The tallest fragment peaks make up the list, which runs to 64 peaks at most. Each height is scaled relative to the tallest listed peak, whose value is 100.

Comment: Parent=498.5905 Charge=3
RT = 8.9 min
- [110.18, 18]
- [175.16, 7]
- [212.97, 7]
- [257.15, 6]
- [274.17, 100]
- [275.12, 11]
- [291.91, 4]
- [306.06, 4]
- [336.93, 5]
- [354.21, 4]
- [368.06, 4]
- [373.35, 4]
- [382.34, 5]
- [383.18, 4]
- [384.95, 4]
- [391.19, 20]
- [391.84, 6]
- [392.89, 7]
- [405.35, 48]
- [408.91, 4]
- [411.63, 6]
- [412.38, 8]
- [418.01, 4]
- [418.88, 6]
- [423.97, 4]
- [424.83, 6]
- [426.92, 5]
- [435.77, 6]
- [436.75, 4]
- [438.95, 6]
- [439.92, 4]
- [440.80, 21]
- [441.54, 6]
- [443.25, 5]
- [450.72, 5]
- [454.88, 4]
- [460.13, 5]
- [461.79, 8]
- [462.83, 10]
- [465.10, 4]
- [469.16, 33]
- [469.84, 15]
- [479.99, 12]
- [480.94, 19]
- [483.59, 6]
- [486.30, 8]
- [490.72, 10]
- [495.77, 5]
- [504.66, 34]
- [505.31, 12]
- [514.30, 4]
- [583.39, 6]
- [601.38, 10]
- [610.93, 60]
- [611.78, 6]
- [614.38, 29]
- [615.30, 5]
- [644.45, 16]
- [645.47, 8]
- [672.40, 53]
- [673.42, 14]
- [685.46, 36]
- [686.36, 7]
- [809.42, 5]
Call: RAASGASAHAGAPDVR [secure]
Modifications: none
Share of listed intensity explained: 63%
Bonds covered: 10 of 15
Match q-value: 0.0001
Source protein: UvrABC system protein A (uvrA, A0A2N9AHS4)
Position in protein: 365-380
Measured neutral mass: 1492.750 Da
Order taken from the database: R1-G5, P13-D14
Ion assignments:
- [110.18, 18] = immonium H
- [175.16, 7] = y1+
- [212.97, 7] = unknown
- [257.15, 6] = unknown
- [274.17, 100] = y2+
- [275.12, 11] = unknown
- [291.91, 4] = unknown
- [306.06, 4] = unknown
- [336.93, 5] = unknown
- [354.21, 4] = unknown
- [368.06, 4] = unknown
- [373.35, 4] = unknown
- [382.34, 5] = unknown
- [383.18, 4] = unknown
- [384.95, 4] = unknown
- [391.19, 20] = unknown
- [391.84, 6] = unknown
- [392.89, 7] = unknown
- [405.35, 48] = b9++
- [408.91, 4] = unknown
- [411.63, 6] = unknown
- [412.38, 8] = unknown
- [418.01, 4] = unknown
- [418.88, 6] = unknown
- [423.97, 4] = unknown
- [424.83, 6] = unknown
- [426.92, 5] = unknown
- [435.77, 6] = unknown
- [436.75, 4] = unknown
- [438.95, 6] = unknown
- [439.92, 4] = unknown
- [440.80, 21] = b10++ or b15+++
- [441.54, 6] = unknown
- [443.25, 5] = b5+
- [450.72, 5] = unknown
- [454.88, 4] = unknown
- [460.13, 5] = unknown
- [461.79, 8] = unknown
- [462.83, 10] = unknown
- [465.10, 4] = unknown
- [469.16, 33] = b11++
- [469.84, 15] = unknown
- [479.99, 12] = unknown
- [480.94, 19] = unknown
- [483.59, 6] = unknown
- [486.30, 8] = y4+
- [490.72, 10] = y10++
- [495.77, 5] = unknown
- [504.66, 34] = b12++
- [505.31, 12] = unknown
- [514.30, 4] = b6+
- [583.39, 6] = b7-H2O+
- [601.38, 10] = b7+
- [610.93, 60] = b14++
- [611.78, 6] = unknown
- [614.38, 29] = y6+
- [615.30, 5] = y6+ iso1
- [644.45, 16] = unknown
- [645.47, 8] = unknown
- [672.40, 53] = b8+
- [673.42, 14] = b8+ iso1
- [685.46, 36] = y7+
- [686.36, 7] = y7+ iso1
- [809.42, 5] = b9+

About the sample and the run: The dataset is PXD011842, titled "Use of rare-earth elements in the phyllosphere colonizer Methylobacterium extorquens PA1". Origin (species): Methylorubrum extorquens PA1. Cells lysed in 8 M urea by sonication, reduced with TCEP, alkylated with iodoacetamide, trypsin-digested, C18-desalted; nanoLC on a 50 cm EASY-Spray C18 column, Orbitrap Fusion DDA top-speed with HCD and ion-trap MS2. The sample: strain: PA1; material: bacterial cells. Digestion of the proteins employed trypsin. Tandem mass spectra were obtained on Orbitrap Fusion by means of HCD fragmentation. Fragment m/z values are accurate only to about 0.5.